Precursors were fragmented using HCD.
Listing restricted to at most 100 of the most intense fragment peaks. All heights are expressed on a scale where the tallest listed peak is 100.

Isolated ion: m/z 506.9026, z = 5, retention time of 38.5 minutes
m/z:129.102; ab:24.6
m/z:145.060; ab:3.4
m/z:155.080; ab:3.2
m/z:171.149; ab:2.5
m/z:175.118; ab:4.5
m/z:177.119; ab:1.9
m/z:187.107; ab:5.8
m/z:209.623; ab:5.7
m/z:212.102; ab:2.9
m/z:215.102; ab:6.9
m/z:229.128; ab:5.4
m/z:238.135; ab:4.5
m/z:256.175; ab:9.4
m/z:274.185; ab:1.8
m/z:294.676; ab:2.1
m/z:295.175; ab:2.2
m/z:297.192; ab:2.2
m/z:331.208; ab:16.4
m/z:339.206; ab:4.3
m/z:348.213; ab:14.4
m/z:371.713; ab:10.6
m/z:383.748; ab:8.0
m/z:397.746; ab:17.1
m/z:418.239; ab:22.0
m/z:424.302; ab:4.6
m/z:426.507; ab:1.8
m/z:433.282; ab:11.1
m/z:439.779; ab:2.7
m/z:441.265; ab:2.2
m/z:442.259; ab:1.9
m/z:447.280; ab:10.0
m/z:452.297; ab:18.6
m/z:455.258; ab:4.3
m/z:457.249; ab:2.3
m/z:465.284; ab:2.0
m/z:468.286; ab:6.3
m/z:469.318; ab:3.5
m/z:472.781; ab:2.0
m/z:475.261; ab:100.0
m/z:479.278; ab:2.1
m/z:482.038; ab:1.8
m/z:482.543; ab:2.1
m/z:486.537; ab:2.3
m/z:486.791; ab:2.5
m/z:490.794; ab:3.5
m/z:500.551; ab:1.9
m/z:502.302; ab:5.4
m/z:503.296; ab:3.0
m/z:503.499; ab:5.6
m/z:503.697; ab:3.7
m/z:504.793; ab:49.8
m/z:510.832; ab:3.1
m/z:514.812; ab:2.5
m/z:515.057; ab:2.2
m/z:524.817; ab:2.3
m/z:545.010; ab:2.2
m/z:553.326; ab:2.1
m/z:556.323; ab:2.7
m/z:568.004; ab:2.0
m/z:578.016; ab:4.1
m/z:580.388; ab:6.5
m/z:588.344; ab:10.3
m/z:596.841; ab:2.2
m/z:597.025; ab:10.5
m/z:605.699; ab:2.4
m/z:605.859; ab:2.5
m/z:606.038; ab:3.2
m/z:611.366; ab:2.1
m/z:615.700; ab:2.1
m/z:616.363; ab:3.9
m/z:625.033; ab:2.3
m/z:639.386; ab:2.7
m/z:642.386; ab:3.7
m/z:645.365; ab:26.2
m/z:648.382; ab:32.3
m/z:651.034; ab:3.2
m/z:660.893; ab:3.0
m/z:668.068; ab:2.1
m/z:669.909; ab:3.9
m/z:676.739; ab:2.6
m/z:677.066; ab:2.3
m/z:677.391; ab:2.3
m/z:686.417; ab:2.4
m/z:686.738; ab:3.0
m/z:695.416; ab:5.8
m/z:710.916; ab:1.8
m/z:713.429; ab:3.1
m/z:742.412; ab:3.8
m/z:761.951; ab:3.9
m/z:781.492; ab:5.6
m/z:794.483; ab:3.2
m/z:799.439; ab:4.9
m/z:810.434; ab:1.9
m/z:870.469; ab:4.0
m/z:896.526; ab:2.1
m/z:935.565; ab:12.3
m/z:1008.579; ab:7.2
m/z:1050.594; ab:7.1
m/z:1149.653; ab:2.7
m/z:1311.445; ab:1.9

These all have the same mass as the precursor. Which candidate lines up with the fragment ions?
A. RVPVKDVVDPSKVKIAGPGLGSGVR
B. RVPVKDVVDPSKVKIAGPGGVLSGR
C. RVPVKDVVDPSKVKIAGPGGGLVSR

Result: A, RVPVKDVVDPSKVKIAGPGLGSGVR.

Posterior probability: 0.99
Peak assignments:
| m/z | ion |
|---|---|
| 145.06 | GS internal |
| 155.08 | GP internal |
| 175.12 | y1 |
| 177.12 | b3++ |
| 187.11 | DV-CO internal |
| 209.62 | y4++ |
| 212.10 | GPG internal |
| 215.10 | DV internal |
| 229.13 | y5-H2O++ |
| 238.14 | y5++ |
| 256.18 | b2 |
| 274.19 | y2 |
| 294.68 | y6++ |
| 331.21 | y3 |
| 339.21 | b6-H2O++ |
| 348.21 | b6++ |
| 371.71 | y8++ |
| 397.75 | b7++ |
| 418.24 | y4 |
| 424.30 | a4 |
| 447.28 | b8++ |
| 452.30 | b4 |
| 457.25 | y5-H2O |
| 475.26 | y5 |
| 503.30 | precursor-H2O^5 |
| 503.50 | precursor-NH3^5 |
| 503.70 | precursor-NH3^5 13C |
| 504.79 | b9++ |
| 553.33 | b10++ |
| 556.32 | y12++ |
| 578.02 | b16+++ |
| 580.39 | b5 |
| 588.34 | y6 |
| 596.84 | b11++ |
| 597.03 | b17+++ |
| 605.86 | y13++ |
| 645.37 | y7 |
| 648.38 | b19+++ |
| 651.03 | y20+++ |
| 669.91 | y14++ |
| 695.42 | b6 |
| 713.43 | y15++ |
| 742.41 | y8 |
| 761.95 | y16++ |
| 794.48 | b7 |
| 799.44 | y9 |
| 870.47 | y10 |
| 1008.58 | b9 |